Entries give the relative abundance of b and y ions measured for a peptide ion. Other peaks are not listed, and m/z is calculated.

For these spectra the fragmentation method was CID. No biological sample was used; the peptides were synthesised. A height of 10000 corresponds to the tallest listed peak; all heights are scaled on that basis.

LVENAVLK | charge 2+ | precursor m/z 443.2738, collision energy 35
147.11 / 100 "y1", 213.16 / 2300 "b2", 260.20 / 200 "y2", 342.20 / 200 "b3", 386.73 / 100 "y7^2", 544.35 / 600 "y5", 626.35 / 200 "b6", 673.39 / 10000 "y6", 739.43 / 200 "b7", 772.46 / 600 "y7"

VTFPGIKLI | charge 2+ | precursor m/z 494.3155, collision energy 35
201.12 / 1300 "b2", 245.19 / 600 "y2", 320.72 / 300 "y6^2", 348.19 / 400 "b3", 373.28 / 1200 "y3", 394.26 / 7300 "y7^2", 428.77 / 1000 "b8^2", 445.24 / 400 "b4", 486.36 / 600 "y4", 543.39 / 500 "y5"
615.35 / 1100 "b6", 640.44 / 10000 "y6", 743.45 / 700 "b7", 787.51 / 4099 "y7", 856.53 / 1700 "b8", 888.56 / 300 "y8"

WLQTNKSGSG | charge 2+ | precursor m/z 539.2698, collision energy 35
163.07 / 200 "y2", 220.09 / 200 "y3", 300.17 / 4199 "b2", 307.12 / 400 "y4", 325.66 / 200 "y7^2", 386.21 / 200 "b6^2", 389.69 / 1100 "y8^2", 428.23 / 2400 "b3", 429.73 / 300 "b7^2", 435.22 / 1300 "y5"
446.23 / 900 "y9^2", 458.24 / 400 "b8^2", 501.75 / 1600 "b9^2", 529.28 / 1100 "b4", 549.26 / 1899 "y6", 643.32 / 1700 "b5", 650.31 / 6699 "y7", 771.41 / 500 "b6", 778.37 / 10000 "y8", 858.45 / 600 "b7"
891.45 / 1000 "y9", 915.47 / 700 "b8"

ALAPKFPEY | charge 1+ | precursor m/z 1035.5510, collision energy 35
408.18 / 1300 "y3", 481.31 / 800 "b5", 555.24 / 1700 "y4", 628.38 / 10000 "b6", 683.34 / 400 "y5", 725.43 / 200 "b7", 780.39 / 9302 "y6", 851.43 / 1700 "y7", 854.48 / 1400 "b8"